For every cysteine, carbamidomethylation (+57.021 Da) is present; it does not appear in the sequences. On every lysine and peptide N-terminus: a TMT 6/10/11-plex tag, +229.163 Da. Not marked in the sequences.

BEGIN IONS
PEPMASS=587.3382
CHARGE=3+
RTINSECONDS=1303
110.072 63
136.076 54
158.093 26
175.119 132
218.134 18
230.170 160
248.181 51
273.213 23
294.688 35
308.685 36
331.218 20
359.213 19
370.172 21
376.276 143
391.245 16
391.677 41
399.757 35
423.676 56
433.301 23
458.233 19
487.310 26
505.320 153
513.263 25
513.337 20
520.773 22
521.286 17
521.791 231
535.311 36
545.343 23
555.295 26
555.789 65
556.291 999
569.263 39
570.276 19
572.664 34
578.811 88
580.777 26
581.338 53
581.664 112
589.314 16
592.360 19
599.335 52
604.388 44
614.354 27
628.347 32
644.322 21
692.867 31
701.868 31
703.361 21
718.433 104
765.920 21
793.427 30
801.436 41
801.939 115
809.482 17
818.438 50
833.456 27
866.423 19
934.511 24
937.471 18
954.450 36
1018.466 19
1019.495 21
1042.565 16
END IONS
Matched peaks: 521.791 = b_7++, 230.170 = tag ion, 505.320 = y_2, 376.276 = y_1, 581.664 = precursor-NH3+++, 718.433 = y_4, 578.811 = b_8++, 581.338 = precursor-H2O+++, 599.335 = b_3-NH3, 604.388 = y_3, 308.685 = b_3++, 628.347 = b_9++, 692.867 = b_10++, 833.456 = y_5, 487.310 = y_2-H2O, 934.511 = y_6, 331.218 = b_1, 1042.565 = b_7
Leading candidate: TREPITDNVEK (confidence 0.99)
PTMs: only the fixed ones
Formula: C70[13C]8H132N18[15N]2O25
Mass error: +2.6 ppm
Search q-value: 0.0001
Precursor neutral mass: 1758.993 Da

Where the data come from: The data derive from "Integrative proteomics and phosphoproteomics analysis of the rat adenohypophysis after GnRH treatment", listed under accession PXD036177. Sample species: Rattus norvegicus. The sample: material: adenohypophysis; multiplexed conditions: negative control and GnRH (gonadorelin) treated. Proteins were proteolysed with trypsin. How were the spectra acquired? On Q Exactive HF, using HCD.